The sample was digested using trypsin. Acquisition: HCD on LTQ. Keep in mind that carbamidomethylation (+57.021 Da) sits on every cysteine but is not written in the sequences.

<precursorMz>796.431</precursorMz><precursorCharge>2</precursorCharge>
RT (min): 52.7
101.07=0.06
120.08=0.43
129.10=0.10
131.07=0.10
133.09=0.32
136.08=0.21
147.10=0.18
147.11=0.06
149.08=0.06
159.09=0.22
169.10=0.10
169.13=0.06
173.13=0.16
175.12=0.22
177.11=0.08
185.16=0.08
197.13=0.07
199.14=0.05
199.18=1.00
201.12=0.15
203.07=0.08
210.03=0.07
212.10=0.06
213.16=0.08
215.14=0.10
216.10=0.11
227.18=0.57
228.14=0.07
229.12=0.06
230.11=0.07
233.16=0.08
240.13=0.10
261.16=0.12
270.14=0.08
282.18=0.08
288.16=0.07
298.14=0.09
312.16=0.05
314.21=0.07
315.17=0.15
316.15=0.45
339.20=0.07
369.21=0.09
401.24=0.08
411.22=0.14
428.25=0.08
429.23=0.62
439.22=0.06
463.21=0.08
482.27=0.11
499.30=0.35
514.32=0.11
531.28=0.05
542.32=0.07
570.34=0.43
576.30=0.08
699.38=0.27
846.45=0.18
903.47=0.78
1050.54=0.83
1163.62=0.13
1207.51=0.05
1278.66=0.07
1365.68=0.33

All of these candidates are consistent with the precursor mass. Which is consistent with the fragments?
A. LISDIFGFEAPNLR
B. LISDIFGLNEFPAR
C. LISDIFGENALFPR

LISDIFGFEAPNLR, labeled A. Match counts for b and y ions: 14 for A, 11 for B and 11 for C.

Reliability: 99%
Fragment ions: 175.12 is y1, 499.30 is y4, 570.34 is y5, 699.38 is y6, 846.45 is y7, 903.47 is y8, 1050.54 is y9, 1163.62 is y10, 1278.66 is y11, 1365.68 is y12, 227.18 is b2, 314.21 is b3, 429.23 is b4, 542.32 is b5, 482.27 is y4-NH3, 411.22 is b4-H2O, 199.18 is a2, 401.24 is a4, 514.32 is a5, 169.10 is int AP, 173.13 is int IS-CO, 201.12 is int IS, 203.07 is int SD, 212.10 is int PN, 228.14 is int NL, 229.12 is int DI, 233.16 is int IF-CO, 261.16 is int IF, 298.14 is int EAP, 316.15 is int ISD, 120.08 is F immonium